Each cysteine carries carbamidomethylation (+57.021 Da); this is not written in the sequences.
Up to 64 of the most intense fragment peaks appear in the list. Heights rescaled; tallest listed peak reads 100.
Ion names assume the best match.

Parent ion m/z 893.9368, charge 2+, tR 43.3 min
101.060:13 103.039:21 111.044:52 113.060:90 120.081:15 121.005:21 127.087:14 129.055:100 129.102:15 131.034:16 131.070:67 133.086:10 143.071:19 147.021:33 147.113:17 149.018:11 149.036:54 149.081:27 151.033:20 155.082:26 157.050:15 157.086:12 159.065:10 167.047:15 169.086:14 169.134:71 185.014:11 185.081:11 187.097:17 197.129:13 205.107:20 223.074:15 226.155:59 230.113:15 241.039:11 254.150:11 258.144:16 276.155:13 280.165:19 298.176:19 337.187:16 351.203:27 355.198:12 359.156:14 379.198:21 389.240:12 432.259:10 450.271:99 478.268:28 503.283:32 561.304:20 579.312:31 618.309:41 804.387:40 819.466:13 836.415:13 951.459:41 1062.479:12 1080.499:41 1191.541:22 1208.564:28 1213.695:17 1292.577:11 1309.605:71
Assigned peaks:
  147.113 y1 +K
  276.155 y2 +E
  389.240 y3 +L
  503.283 y4 +N
  618.309 y5 +D
  804.387 y6 +W
  951.459 y7 +F
  1080.499 y8 +E
  1208.564 y9 +Q
  1309.605 y10 +T
  379.198 b4
  478.268 b5 +V
  579.312 b6 +T
  836.415 b8 +QE
  129.102 y1-H2O
  258.144 y2-H2O
  1191.541 y9-NH3
  1292.577 y10-NH3
  561.304 b6-H2O
  197.129 a2
  254.150 a3
  351.203 a4
  450.271 a5
  280.165 internal PVT-H2O
  298.176 internal PVT
  355.198 internal GPVT
  359.156 internal TQE
  120.081 imm F
First choice: [Gln->pyro-Glu]-QLGPVTQEFWDNLEK
Estimated confidence: near certain
Modifications: cyclisation to pyroglutamate on the N-terminus | Molecular formula: C82H119N19O26 | Monoisotopic mass: 1785.8574 Da | Precursor error: +0.9 ppm | Taxon: Homo sapiens | Observed mass: 1785.859 Da | Order taken from the database: Q1-P4

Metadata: Origin (species): Homo sapiens. Frag. method: HCD.